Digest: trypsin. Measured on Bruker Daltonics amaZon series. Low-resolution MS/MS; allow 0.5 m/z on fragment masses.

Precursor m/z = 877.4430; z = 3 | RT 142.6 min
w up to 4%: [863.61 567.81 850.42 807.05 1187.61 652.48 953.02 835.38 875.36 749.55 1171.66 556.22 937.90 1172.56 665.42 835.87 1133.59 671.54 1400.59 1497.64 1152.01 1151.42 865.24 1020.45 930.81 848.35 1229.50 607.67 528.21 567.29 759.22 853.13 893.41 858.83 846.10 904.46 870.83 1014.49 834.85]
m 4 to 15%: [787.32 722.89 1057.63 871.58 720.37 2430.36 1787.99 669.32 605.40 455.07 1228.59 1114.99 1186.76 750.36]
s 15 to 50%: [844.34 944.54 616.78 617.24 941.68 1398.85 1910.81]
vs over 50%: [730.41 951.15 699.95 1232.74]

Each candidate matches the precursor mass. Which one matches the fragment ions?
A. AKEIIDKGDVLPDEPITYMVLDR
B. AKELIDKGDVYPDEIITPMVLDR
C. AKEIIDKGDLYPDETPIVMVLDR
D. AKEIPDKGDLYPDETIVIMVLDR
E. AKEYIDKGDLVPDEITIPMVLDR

E (AKEYIDKGDLVPDEITIPMVLDR). Matched b and y fragment ions: 3 for A, 16 for B, 5 for C, 6 for D and 27 for E.

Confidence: 99%
Identified fragments:
605.40	b5
616.78	b11++
665.42	b12++
699.95	y12++
720.37	b6
722.89	b13++
730.41	y6
749.55	y13++
787.32	b14++
844.34	b15++
863.61	y15++
871.58	p-H2O+++
944.54	y8
951.15	b17++
1020.45	b9
1057.63	y9
1133.59	b10
1186.76	y10
1187.61	y10 13C
1228.59	b22++
1232.74	b11
1398.85	y12
1787.99	b16